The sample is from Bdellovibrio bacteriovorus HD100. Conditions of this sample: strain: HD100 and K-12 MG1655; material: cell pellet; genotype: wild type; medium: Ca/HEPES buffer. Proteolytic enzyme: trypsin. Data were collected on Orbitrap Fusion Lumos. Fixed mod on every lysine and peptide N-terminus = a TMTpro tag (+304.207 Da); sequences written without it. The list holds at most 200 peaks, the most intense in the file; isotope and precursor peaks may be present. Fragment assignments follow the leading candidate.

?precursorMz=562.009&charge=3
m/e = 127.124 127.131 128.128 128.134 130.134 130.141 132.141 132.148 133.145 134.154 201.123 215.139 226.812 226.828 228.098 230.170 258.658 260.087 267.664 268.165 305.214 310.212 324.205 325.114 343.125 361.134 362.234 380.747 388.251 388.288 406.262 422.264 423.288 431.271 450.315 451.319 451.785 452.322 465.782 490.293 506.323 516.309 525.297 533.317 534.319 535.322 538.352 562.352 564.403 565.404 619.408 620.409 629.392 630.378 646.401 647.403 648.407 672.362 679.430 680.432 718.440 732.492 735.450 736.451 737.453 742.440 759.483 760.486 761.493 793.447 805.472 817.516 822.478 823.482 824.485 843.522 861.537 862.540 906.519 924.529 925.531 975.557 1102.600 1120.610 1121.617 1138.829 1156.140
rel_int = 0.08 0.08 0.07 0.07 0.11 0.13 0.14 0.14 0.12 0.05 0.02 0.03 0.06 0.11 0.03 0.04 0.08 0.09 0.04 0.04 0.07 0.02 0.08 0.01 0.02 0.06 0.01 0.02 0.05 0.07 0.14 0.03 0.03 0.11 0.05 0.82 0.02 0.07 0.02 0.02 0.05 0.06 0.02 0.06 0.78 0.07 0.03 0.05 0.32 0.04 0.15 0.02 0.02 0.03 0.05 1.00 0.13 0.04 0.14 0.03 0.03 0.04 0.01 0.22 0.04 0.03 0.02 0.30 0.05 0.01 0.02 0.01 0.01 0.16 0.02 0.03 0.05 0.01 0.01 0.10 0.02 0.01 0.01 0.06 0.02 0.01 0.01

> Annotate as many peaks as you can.
451.319 y1+ +K; 564.403 y2+ +L; 679.430 y3+ +D; 736.451 y4+ +G; 823.482 y5+ +S; 924.529 y6+ +T; 406.262 b1+ +T; 534.319 b2+ +Q; 647.403 b3+ +L; 760.486 b4+ +L; 861.537 b5+ +T; 1120.610 b8+ +SGD; 718.440 y4-H2O+; 805.472 y5-H2O+; 906.519 y6-H2O+; 516.309 b2-H2O+; 629.392 b3-H2O+; 630.378 b3-NH3+; 843.522 b5-H2O+; 1102.600 b8-H2O+; 506.323 a2+; 619.408 a3+; 732.492 a4+; 215.139 LT internal; 260.087 SGD internal; 361.134 TSGD internal; 305.214 whole tag; 127.124 reporter; 127.131 reporter; 128.128 reporter; 128.134 reporter; 130.134 reporter; 130.141 reporter; 132.141 reporter; 132.148 reporter; 133.145 reporter; 134.154 reporter; 452.322 y1+ 13C; 535.322 b2+ 13C; 565.404 y2+ 13C; 620.409 a3+ 13C; 648.407 b3+ 13C; 680.432 y3+ 13C; 737.453 y4+ 13C; 761.493 b4+ 13C; 824.485 y5+ 13C; 862.540 b5+ 13C; 925.531 y6+ 13C; 1121.617 b8+ 13C

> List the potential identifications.
TQLLTSGDLK
P(correct): 0.99

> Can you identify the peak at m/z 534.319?
That's b2+ at m/z 534.319, in other words the first 2 residues (TQ), charge 1+.

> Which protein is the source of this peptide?
D-Ala-D-Ala carboxypeptidase 3 (S13) family (dacB, Q6MIC0), residues 56 to 65.

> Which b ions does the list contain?
b1, b2, b3, b4, b5 and b8.

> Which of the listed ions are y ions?
y1, y2, y3, y4, y5 and y6.